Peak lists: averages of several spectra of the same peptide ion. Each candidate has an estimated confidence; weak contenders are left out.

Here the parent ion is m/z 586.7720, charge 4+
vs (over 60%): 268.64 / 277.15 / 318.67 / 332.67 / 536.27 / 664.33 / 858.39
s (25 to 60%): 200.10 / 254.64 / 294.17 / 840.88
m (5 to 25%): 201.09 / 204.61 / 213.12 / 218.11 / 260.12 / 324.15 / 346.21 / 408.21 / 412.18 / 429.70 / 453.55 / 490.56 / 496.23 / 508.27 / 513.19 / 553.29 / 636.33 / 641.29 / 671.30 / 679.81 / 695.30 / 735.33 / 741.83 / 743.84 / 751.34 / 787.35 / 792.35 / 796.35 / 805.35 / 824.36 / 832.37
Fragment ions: 218.11 -> y2 +QA; 346.21 -> y3 +K; 858.39 -> y8; 429.70 -> y8++; 741.83 -> y13++; 840.88 -> y15++ +PT; 294.17 -> b2 +RH; 408.21 -> b3 +N; 204.61 -> b3++; 536.27 -> b4 +Q; 268.64 -> b4++; 664.33 -> b5 +Q; 332.67 -> b5++; 679.81 -> b11++; 453.55 -> b11+++; 743.84 -> b12++ +Q; 200.10 -> y2-H2O; 201.09 -> y2-NH3; 832.37 -> y15-NH3++; 260.12 -> b4-NH3++; 324.15 -> b5-NH3++; 671.30 -> b11-NH3++; 735.33 -> b12-NH3++; 508.27 -> a4; 636.33 -> a5; 513.19 -> PGNED internal; 641.29 -> PGNEDK internal; 695.30 -> PTETEH internal
Potential peptides: {"RHNQQPTETEHQPGNEDKQA": "almost certain, 99%"}
PTMs: none | Formula: C94H146N34O37 | Matched intensity: 71% | Cleavages seen: 9 of 19 | Protein: Hydrogenase-1 small chain (hyaA, P69739) | Location: 353-372 | Species: Escherichia coli | Residues whose order the peaks leave open: R1-H2, P6-T7, E8-H11, P13-D17, Q19-A20

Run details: Sampled organism(s): Escherichia coli. Fragmented using HCD.